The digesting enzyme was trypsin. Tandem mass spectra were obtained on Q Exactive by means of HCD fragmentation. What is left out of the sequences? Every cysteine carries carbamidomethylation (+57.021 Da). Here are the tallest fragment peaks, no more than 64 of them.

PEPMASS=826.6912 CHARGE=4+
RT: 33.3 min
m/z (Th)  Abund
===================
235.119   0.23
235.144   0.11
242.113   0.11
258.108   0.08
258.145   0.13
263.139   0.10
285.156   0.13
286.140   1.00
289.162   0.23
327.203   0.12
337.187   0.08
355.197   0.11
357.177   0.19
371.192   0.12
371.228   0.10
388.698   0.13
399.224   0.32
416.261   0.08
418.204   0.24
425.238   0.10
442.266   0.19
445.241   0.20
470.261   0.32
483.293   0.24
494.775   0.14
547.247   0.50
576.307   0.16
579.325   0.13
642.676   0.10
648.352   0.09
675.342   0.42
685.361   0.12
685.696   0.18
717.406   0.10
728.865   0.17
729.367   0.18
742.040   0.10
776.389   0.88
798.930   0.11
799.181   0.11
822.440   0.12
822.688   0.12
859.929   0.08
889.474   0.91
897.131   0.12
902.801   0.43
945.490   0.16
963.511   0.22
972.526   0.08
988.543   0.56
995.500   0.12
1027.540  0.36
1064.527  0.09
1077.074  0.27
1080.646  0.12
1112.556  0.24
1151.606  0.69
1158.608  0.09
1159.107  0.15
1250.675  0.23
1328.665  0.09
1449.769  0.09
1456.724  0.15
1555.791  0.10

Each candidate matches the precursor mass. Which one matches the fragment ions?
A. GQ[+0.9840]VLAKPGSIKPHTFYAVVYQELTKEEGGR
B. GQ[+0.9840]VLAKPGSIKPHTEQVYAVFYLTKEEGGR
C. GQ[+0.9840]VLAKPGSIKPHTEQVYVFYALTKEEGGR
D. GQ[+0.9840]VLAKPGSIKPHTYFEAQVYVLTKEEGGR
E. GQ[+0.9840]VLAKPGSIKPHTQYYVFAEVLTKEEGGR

D
b and y ions matched to peaks: 18 for A, 19 for B, 19 for C, 29 for D and 21 for E.

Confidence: 0.95
Assigned peaks: 235.119 is PH internal, 235.144 is VY-CO internal, 242.113 is PGS internal, 258.145 is a3, 263.139 is VY internal, 286.140 is b3, 289.162 is y3, 355.197 is PGSI internal, 371.228 is a4, 388.698 is y7 2+, 399.224 is b4, 418.204 is y4, 442.266 is a5, 445.241 is y8 2+, 470.261 is b5, 483.293 is PGSIK internal, 494.775 is y9 2+, 547.247 is y5, 576.307 is y10 2+, 642.676 is b18 3+, 675.342 is y6, 685.361 is b19 3+, 685.696 is b19 3+ 13C, 742.040 is y19 3+, 776.389 is y7, 822.440 is y21 3+, 889.474 is y8, 902.801 is y24 3+, 963.511 is b18 2+, 988.543 is y9, 995.500 is y17 2+, 1027.540 is b19 2+, 1077.074 is b20 2+, 1080.646 is b11, 1112.556 is y19 2+, 1151.606 is y10, 1158.608 is b21 2+, 1159.107 is b21 2+ 13C, 1250.675 is y11, 1449.769 is y13